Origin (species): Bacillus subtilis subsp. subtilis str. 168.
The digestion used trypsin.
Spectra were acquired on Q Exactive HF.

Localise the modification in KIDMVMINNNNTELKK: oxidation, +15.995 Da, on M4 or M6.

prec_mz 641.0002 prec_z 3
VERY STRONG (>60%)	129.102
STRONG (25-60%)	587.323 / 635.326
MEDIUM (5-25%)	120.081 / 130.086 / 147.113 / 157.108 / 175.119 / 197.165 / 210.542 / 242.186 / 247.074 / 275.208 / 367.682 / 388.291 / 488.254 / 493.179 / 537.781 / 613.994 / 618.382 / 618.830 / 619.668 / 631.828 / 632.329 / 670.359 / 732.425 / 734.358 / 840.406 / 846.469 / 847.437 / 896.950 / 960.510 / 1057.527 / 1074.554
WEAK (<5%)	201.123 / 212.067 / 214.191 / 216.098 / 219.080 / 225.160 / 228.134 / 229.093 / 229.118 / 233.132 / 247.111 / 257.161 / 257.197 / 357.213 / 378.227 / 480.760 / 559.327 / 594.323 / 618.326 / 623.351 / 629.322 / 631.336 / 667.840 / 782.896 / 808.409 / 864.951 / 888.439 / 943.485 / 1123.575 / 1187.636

b4 at 488.254, b5 at 587.323 and y11²⁺ at 667.840 will fit M6 but will not fit M4. Site assignment: M6 (KIDMVM[+15.9949]INNNNTELKK).

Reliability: near certain, 99%
Fragment matches: 129.10 [y1-H2O]; 635.33 [prec-NH3³⁺]; 587.32 [b5]; 147.11 [y1]; 734.36 [b6]; 367.68 [b6²⁺]; 619.67 [prec-CH4SO³⁺]; 130.09 [y1-NH3]; 840.41 [y14²⁺]; 242.19 [b2]; 960.51 [y8]; 275.21 [y2]; 1074.55 [y9]; 896.95 [y15²⁺]; 846.47 [y7]; 732.43 [y6]; 618.38 [y5]; 388.29 [y3]; 670.36 [b6-CH4SO]; 247.07 [DM internal]; 488.25 [b4]; 847.44 [b7]; 493.18 [DMVM[+15.9949] internal]; 537.78 [y9²⁺]; 667.84 [y11²⁺]; 229.09 [NN internal]; 357.21 [b3]; 559.33 [a5]; 782.90 [y13²⁺]; 1187.64 [y10]; 219.08 [DM-CO internal]; 247.11 [VM[+15.9949] internal]; 216.10 [NT internal]; 888.44 [y15-NH3²⁺]; 229.12 [ID internal]; 808.41 [y14-CH4SO²⁺]; 480.76 [y8²⁺]; 257.20 [y2-H2O]; 201.12 [ID-CO internal]; 594.32 [y10²⁺]; 225.16 [b2-NH3]; 214.19 [a2]; 864.95 [y15-CH4SO²⁺]; 228.13 [IN internal]